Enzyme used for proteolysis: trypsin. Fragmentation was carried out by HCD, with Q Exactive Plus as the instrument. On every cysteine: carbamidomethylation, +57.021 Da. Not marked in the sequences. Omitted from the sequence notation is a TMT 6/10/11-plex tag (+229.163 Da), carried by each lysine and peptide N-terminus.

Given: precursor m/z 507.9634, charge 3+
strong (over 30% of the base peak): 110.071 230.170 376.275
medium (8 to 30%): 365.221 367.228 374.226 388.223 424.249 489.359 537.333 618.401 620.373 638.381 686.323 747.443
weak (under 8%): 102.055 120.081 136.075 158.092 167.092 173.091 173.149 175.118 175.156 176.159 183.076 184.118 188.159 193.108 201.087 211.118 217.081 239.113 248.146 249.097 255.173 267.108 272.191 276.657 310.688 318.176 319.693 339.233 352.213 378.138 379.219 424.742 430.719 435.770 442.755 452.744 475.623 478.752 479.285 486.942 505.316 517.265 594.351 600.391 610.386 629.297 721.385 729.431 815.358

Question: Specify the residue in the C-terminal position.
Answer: K, lysine.

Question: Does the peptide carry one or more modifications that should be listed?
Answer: No, there is none to report.

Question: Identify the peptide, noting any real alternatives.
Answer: HGLTHEELK (0.99)

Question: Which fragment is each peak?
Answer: 102.055 imm(E) | 110.071 imm(H) | 184.118 b1++ | 211.118 TH-CO internal | 230.170 cleaved tag | 239.113 TH internal | 249.097 HE-H2O internal | 267.108 HE internal | 310.688 b4-H2O++ | 319.693 b4++ | 339.233 a1 | 365.221 y4-H2O++ | 367.228 b1 | 374.226 y4++ | 376.275 y1 | 379.219 b5-H2O++ | 388.223 b5++ | 424.249 b2 | 442.755 y5++ | 452.744 b6++ | 489.359 y2 | 517.265 b7++ | 537.333 b3 | 600.391 y3-H2O | 610.386 a4 | 618.401 y3 | 620.373 b4-H2O | 638.381 b4 | 729.431 y4-H2O | 747.443 y4